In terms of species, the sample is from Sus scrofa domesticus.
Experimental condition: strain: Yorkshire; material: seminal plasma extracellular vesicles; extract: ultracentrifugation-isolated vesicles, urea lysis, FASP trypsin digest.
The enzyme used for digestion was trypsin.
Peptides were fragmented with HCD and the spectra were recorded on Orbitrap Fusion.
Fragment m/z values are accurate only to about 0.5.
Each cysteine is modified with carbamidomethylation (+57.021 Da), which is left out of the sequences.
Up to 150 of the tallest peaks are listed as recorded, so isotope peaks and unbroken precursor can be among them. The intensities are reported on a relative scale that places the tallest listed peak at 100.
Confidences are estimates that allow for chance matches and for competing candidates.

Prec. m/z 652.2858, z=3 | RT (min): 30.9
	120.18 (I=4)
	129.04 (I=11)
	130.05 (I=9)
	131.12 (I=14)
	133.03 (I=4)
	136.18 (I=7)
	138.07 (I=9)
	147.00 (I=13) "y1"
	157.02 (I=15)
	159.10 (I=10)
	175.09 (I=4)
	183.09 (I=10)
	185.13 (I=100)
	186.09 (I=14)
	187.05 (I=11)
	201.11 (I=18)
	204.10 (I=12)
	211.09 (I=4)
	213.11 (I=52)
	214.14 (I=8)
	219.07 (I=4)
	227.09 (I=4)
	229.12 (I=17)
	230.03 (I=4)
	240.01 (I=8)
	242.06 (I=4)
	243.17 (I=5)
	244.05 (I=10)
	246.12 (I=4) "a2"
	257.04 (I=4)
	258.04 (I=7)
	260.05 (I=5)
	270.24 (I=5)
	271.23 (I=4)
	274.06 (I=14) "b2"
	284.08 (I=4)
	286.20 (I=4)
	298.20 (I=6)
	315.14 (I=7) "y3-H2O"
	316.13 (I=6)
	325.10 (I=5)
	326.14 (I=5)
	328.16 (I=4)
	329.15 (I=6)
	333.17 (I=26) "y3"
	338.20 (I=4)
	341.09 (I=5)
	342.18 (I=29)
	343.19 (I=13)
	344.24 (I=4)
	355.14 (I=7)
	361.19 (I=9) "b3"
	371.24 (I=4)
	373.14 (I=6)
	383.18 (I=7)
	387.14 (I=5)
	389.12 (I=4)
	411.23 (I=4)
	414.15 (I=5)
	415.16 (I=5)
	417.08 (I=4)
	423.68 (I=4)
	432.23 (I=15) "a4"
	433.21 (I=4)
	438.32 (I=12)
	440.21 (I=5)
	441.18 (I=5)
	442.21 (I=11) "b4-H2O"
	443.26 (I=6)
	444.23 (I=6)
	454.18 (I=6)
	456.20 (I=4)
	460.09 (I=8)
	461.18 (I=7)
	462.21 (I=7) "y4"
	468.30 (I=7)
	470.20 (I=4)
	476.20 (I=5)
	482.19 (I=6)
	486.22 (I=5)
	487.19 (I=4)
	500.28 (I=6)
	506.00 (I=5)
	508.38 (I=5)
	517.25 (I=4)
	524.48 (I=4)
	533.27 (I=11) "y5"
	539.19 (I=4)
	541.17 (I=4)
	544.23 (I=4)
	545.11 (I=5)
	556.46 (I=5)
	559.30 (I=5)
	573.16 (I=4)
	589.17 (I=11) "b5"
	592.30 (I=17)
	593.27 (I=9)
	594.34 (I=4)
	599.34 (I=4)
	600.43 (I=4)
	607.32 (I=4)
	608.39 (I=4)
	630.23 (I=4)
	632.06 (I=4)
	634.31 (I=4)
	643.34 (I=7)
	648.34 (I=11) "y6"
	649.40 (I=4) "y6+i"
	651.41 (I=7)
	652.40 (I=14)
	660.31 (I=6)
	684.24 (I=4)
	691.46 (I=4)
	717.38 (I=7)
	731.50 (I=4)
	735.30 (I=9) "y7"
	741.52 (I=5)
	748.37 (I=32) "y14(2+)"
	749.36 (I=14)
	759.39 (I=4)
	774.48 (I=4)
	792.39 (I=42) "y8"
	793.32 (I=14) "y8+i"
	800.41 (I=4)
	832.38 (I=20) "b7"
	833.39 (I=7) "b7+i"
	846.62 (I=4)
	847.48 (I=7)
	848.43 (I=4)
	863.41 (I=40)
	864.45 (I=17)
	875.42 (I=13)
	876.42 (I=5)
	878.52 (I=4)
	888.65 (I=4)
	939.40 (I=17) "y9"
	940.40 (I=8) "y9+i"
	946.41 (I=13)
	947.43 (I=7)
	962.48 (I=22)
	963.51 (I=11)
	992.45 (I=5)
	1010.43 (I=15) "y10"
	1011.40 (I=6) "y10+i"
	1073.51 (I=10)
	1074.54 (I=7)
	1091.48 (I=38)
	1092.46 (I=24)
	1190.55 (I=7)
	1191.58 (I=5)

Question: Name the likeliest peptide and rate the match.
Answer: LCSVEQDLAM[+15.9949]GSDAEGEK
P(correct): 98%

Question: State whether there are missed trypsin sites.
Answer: No missed sites.

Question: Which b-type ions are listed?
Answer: b2, b3, b5 and b7.

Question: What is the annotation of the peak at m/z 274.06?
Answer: m/z: 274.06 | Ion: b2 | Description: the first 2 residues (LC), charge 1+

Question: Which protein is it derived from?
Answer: Syntaxin-binding protein 1 (A0A480K7E6), residues 379 to 396; the same sequence is also encoded elsewhere (other genes: 2).